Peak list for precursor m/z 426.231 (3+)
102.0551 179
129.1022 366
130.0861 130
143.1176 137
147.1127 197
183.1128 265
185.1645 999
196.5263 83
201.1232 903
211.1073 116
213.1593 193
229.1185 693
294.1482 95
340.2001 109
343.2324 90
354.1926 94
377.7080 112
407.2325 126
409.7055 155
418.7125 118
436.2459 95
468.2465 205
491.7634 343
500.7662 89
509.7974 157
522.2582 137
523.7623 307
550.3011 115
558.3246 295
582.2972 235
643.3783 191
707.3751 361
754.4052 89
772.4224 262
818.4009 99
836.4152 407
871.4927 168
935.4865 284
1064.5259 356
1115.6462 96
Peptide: IVEVEGKDLM(ox)K, probability 0.99
Modified residues: oxidation on M10
Monoisotopic mass: 1275.6744 Da
Intensity explained: 81%
Backbone bonds with an ion: 9 of 10
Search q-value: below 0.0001
From protein: Saccharopine dehydrogenase [NADP(+), L-glutamate-forming] (SMACR_02595, A0A8S9A061)
Location: 188-198
Species: Sordaria macrospora
Observed mass: 1275.671 Da
Assignments: 185.1645 (a2) | 201.1232 (int(VE-CO)) | 229.1185 (int(VE)) | 836.4152 (y7) | 129.1022 (y1-H2O) | 707.3751 (y6) | 1064.5259 (y9) | 523.7623 (y9-H2O^2) | 935.4865 (y8) | 772.4224 (y7-CH4SO) | 582.2972 (y10^2) | 468.2465 (y8^2) | 147.1127 (y1) | 213.1593 (b2) | 643.3783 (y6-CH4SO) | 102.0551 (immonium E) | 871.4927 (y8-CH4SO) | 409.7055 (y7-H2O^2) | 522.2582 (y4) | 130.0861 (y1-NH3) | 407.2325 (y3) | 418.7125 (y7^2) | 211.1073 (int(VE-H2O)) | 550.3011 (y10-CH4SO^2) | 818.4009 (y7-H2O) | 294.1482 (y2) | 436.2459 (y8-CH4SO^2) | 354.1926 (y6^2) | 343.2324 (y3-CH4SO)

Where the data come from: Sample species: Sordaria macrospora. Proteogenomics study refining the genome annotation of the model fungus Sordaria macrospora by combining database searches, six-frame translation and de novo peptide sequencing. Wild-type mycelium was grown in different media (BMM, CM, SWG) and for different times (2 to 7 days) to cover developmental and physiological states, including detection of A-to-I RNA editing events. Conditions of this sample: strain: R19027 (wild type); genotype: wild type; genome: PRJNA391581; material: mycelium; time: 7 days; medium: BMM liquid medium; method: trypsin digestion, pH 8. Proteins were digested with trypsin.